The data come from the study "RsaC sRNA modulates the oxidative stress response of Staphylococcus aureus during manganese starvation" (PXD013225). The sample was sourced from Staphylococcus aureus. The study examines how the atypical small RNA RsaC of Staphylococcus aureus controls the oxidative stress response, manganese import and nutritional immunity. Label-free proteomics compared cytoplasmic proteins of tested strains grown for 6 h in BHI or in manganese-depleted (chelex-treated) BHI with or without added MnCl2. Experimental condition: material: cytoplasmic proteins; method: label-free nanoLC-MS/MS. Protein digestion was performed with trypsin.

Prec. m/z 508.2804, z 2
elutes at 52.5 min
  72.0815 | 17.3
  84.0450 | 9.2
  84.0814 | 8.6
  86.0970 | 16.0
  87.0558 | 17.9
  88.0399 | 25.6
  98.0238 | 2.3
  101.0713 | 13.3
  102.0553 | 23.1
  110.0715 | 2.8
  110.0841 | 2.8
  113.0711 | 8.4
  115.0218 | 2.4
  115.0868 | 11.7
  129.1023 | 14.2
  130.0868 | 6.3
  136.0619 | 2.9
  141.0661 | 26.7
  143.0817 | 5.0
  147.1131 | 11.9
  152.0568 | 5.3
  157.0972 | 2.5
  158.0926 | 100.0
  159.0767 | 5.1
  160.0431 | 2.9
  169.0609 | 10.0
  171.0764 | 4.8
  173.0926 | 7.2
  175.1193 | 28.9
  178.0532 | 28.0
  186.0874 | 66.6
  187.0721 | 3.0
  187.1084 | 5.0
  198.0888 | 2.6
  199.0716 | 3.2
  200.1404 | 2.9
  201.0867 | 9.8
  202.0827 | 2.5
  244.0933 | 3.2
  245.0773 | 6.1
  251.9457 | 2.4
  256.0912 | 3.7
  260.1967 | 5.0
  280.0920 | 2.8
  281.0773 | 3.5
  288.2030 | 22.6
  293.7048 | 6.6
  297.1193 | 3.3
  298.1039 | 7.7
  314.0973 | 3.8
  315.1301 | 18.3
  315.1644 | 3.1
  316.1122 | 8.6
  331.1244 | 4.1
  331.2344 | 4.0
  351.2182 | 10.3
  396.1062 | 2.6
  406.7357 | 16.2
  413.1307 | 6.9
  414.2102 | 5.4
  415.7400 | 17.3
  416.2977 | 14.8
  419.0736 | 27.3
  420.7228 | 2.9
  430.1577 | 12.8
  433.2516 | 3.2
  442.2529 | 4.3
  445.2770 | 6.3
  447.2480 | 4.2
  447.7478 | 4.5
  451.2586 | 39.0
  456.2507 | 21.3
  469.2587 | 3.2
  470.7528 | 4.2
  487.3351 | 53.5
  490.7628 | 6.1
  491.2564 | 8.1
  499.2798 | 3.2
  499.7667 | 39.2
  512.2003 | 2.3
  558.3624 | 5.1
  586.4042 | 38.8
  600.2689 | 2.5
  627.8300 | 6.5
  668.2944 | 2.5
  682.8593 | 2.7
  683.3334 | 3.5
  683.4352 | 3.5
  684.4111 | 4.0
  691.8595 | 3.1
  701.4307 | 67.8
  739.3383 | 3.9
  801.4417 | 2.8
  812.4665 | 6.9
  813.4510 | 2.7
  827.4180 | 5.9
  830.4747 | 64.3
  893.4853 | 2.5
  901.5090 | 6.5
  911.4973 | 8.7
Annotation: {"y1+": 175.1193, "y2+": 288.2030, "y3+": 416.2977, "y4+": 487.3351, "y5+": 586.4042, "y5++": 293.7048, "y6+": 701.4307, "y6++": 351.2182, "y7+": 830.4747, "y7++": 415.7400, "y8+": 901.5090, "y8++": 451.2586, "b2+": 186.0874, "b3+": 315.1301, "b4+": 430.1577, "y7-H2O+": 812.4665, "y7-NH3+": 813.4510, "y7-H2O++": 406.7357, "y8-H2O++": 442.2529, "b2-NH3+": 169.0609, "b3-H2O+": 297.1193, "b3-NH3+": 298.1039, "b4-NH3+": 413.1307, "b5-NH3+": 512.2003, "a1+": 87.0558, "a2+": 158.0926, "p-H2O++": 499.2798, "p-NH3++": 499.7667, "AE-CO internal": 173.0926, "AK internal": 200.1404, "AE internal": 201.0867, "ED internal": 245.0773, "AED internal": 316.1122, "imm V": 72.0815, "imm E-H2O": 84.0450, "imm K-NH3": 84.0814, "imm L/I": 86.0970, "imm D": 88.0399, "imm E": 102.0553}
Putative peptide: NAEDVAKLR [confident]
Elemental formula: C42H74N14O15
Monoisotopic mass: 1014.5458 Da
Precursor mass error: +0.4 ppm
Protein: Small ribosomal subunit protein uS5 (rpsE, P66578)
Residues: 149-157
Protein's organism: Staphylococcus aureus
Neutral mass: 1014.546 Da